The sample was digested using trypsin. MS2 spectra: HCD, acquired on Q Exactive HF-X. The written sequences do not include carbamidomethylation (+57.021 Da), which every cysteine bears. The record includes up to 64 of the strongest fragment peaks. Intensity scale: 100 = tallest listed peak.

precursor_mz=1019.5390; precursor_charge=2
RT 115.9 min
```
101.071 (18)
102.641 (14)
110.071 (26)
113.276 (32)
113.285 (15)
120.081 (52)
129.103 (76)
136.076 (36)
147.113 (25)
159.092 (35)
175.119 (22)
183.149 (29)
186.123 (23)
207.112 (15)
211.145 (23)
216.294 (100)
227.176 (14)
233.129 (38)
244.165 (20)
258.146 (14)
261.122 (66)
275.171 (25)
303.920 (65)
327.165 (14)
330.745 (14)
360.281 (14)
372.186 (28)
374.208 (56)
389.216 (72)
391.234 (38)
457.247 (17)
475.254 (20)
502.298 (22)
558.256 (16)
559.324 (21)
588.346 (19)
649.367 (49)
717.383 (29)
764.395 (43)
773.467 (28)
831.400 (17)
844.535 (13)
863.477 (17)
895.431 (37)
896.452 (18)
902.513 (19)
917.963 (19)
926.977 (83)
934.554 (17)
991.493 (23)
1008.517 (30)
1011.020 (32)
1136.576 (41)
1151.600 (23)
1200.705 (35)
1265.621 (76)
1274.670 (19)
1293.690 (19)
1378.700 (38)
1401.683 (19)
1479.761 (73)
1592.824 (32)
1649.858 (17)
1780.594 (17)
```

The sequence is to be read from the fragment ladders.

At charge 2+, a precursor m/z of 1019.5390 gives a neutral mass of 2037.063 Da.

Reading the y ions from the C-terminus, with water plus a proton (19.018) as the start:
y1 147.113: +128.095 = K
y2 275.171: +128.058 = Q
y3 389.216: +114.045 = N
y4 502.298: +113.082 = L/I
y5 649.367: +147.069 = F
y6 764.395: +115.028 = D
y7 895.431: +131.036 = M
y8 1008.517: +113.086 = L/I
y9 1136.576: +128.059 = Q
y10 1265.621: +129.045 = E
y11 1378.700: +113.079 = L/I
y12 1479.761: +101.061 = T
Difference between MH+ and the last y ion: 558.31 = a gap, left open

Series: b; read from: N-terminus; start: a proton (1.007):
b2 186.123: +185.116 = a gap (could be G + K, in either order)
b(n) 559.324: +373.201 = a gap, left open
b(n) 1274.670: +715.346 = a gap, left open
b(n) 1649.858: +375.188 = a gap, left open
Remaining mass between the last b ion and MH+ - H2O: 370.20 = a gap, left open

From these steps alone: <gap 185.116><gap 373.201>TLEQLMDFLNQK. Mass does not tell L from I, so L stands for either.

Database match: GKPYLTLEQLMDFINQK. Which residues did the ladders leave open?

GK weighs 185.116, for the gap of 185.116.
PYL weighs 373.200, for the gap of 373.201.
Whole peptide: calculated 2037.060 Da, measured 2037.063.

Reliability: high, 99%
Fragment matches:
y(15)^2 926.977
y(1)-18 129.103
y(10) 1265.621
y(12) 1479.761
y(3) 389.216
int. PY 261.122
int. PYL 374.208
imm F 120.081
y(5) 649.367
y(6) 764.395
y(9) 1136.576
y(11) 1378.700
int. PY-28 233.129
y(7) 895.431
imm Y 136.076
prec-17^2 1011.020
y(13) 1592.824
y(8) 1008.517
int. PYLTLE 717.383
y(3)-17 372.186
y(1) 147.113
y(2) 275.171
y(8)-17 991.493
b(2) 186.123
y(4) 502.298
b(5) 559.324
int. PYLT 475.254
y(15)-18^2 917.963
b(11) 1274.670
imm Q 101.071
b(14) 1649.858
y(2)-17 258.146